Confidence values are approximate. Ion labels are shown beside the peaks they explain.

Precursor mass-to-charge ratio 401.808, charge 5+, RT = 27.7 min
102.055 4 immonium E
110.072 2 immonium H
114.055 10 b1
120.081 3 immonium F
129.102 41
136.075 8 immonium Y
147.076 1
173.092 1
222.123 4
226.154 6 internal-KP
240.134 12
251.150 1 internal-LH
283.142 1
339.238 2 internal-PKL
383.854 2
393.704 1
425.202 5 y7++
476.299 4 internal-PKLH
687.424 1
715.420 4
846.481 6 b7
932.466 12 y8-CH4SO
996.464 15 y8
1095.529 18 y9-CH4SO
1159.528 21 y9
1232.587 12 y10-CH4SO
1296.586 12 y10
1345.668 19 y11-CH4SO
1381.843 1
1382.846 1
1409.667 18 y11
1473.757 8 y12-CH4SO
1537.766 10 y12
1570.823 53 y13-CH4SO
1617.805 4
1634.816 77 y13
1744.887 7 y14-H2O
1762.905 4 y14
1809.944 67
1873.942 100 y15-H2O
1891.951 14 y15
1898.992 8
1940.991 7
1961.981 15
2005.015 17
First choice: (+42.01)-AEKPKLHYFNARGRM(+15.99)E
Estimated probability: 0.99
Chemical formula: C88H137N27O25S
Monoisotopic mass: 2004.0000 Da
Cleavages seen: 9 of 15
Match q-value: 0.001
Species: Homo sapiens
Neutral mass: 2004.004 Da
Residues the ladder does not order: N10-E16

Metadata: Source organism: Homo sapiens. Conditions of this sample: material: jejunum biopsy tissue; extract: peptides, guanidine HCl homogenate, acetonitrile precipitation, HLB solid phase extraction, reduced and alkylated. No protease was used to prepare these peptides. The instrument in this experiment was Q Exactive.